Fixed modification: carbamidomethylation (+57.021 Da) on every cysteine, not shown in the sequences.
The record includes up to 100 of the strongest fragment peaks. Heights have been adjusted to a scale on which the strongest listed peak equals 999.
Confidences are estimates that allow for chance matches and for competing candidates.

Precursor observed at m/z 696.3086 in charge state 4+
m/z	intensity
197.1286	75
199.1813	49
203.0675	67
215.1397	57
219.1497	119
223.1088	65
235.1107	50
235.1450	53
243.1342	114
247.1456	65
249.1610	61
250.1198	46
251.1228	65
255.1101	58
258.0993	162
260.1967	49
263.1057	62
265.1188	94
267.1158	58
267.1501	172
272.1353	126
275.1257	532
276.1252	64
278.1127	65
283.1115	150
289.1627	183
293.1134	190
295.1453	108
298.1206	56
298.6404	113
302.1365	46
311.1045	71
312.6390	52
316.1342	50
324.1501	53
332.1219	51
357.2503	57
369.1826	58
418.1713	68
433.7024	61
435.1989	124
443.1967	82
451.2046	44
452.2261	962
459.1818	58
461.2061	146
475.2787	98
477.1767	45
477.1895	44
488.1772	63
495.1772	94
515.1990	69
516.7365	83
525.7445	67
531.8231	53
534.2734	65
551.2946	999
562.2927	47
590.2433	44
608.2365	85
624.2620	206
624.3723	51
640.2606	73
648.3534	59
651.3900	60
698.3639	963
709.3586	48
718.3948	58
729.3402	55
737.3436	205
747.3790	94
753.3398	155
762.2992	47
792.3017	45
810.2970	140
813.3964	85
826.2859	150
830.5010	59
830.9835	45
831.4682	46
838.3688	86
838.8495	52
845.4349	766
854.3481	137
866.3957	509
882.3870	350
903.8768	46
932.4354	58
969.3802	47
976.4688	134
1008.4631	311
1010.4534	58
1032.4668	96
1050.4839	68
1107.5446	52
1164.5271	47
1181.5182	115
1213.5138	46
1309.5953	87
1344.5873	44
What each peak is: y2 at 289.1627, y3 at 452.2261, y4 at 551.2946, y5 at 698.3639, y6 at 845.4349, y20(3+) at 882.3870, b2 at 275.1257, b3 at 461.2061, b4(2+) at 312.6390, b5(2+) at 369.1826, b6 at 866.3957, b6(2+) at 433.7024, b8 at 1050.4839, b8(2+) at 525.7445, y2-NH3 at 272.1353, y3-NH3 at 435.1989, y4-NH3 at 534.2734, b3-H2O at 443.1967, b8-H2O at 1032.4668, b8-H2O(2+) at 516.7365, internal SD at 203.0675, internal LE-CO at 215.1397, internal FV-CO at 219.1497, internal LE at 243.1342, internal FV at 247.1456, internal YN-CO at 250.1198, internal YE-CO at 265.1188, internal FF-CO at 267.1501, internal YN at 278.1127, internal M[Oxidation]Y-CO at 283.1115, internal YE at 293.1134, internal FF at 295.1453, internal SDV at 302.1365, internal M[Oxidation]Y at 311.1045, internal YESD at 495.1772
Interpretation: HHWYLEPSM[Oxidation]YESDVM[Oxidation]FFVYNR
Confidence: strong
Chemical formula: C129H172N30O36S2 | Error: +2.2 ppm | Backbone bonds with an ion: 12 of 20 | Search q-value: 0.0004 | Neutral mass: 2781.205 Da | Order not shown by the fragments: P7-S8, M9-M15, N20-R21

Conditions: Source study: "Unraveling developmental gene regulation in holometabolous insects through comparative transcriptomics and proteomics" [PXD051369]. The sample is from Bombyx mori. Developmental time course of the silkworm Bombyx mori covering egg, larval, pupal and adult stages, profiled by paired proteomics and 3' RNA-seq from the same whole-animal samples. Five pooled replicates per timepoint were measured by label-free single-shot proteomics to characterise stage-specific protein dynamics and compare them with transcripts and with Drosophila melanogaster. Experimental condition: material: whole animal; time: egg, freshly laid (white); stage: egg. The proteins underwent trypsin digestion. Acquired on Orbitrap Exploris 480 with HCD.